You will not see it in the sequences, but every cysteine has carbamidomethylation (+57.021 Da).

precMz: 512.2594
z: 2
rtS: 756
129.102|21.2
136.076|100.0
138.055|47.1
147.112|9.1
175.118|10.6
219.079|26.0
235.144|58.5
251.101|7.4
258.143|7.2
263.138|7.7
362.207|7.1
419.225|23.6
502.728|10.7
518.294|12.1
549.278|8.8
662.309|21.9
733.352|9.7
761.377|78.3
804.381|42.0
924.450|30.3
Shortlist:
1. VYDQVGSQK, firm, 99%
PTMs: none
Formula: C44H70N12O16
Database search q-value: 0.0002
Observed mass: 1022.504 Da
Residues whose order the peaks leave open: D3-Q4, S7-Q8
Marked peaks: 129.102 -> y1-H2O+; 136.076 -> imm(Y); 147.112 -> y1+; 235.144 -> a2+; 258.143 -> y2-NH3+; 263.138 -> b2+; 362.207 -> y3+; 419.225 -> y4+; 518.294 -> y5+; 662.309 -> b6+; 761.377 -> y7+; 924.450 -> y8+

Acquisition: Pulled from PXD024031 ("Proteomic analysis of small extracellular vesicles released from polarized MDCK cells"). Organism(s): Canis lupus familiaris. Sample conditions: strain: MDCK; material: small extracellular vesicles (100,000 g pellet) from conditioned medium; medium: culture medium without fetal bovine serum. For digestion, trypsin was used. Analysis was carried out on Q Exactive.